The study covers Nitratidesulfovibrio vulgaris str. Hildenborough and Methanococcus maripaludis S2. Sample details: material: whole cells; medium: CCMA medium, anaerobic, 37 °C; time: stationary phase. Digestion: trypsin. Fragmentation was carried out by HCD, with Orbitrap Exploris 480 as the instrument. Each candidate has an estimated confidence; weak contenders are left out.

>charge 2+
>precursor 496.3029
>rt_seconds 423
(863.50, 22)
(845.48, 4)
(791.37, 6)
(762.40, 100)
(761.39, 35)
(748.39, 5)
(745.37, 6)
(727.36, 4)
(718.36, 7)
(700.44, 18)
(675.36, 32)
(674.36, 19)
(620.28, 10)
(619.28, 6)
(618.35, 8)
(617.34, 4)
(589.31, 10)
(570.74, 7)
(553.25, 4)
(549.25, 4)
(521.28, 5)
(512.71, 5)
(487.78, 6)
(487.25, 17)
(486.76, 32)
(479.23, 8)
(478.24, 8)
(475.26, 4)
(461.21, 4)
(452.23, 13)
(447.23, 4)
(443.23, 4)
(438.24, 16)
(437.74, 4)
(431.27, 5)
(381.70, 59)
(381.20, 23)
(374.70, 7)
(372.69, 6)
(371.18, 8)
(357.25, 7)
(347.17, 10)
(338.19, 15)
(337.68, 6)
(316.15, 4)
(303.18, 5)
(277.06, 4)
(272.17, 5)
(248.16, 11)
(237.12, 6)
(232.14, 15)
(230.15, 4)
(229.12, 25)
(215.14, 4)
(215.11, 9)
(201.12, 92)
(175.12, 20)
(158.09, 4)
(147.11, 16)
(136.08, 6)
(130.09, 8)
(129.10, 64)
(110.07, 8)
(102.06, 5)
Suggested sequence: KYGGTKPLK
Match confidence: fairly confident
Chemical formula: C46H78N12O12
Share of listed intensity explained: 17%
Bonds covered: 4 of 8
Species: Nitratidesulfovibrio vulgaris
Order not fixed by the main ion series: G3-K6, P7-L8
Ion assignments:
- 129.10: y1-H2O
- 130.09: y1-NH3
- 136.08: immonium Y
- 147.11: y1
- 357.25: y3
- 487.78: precursor-NH3^2
- 617.34: b6-H2O
- 700.44: y7
- 845.48: b8
- 863.50: y8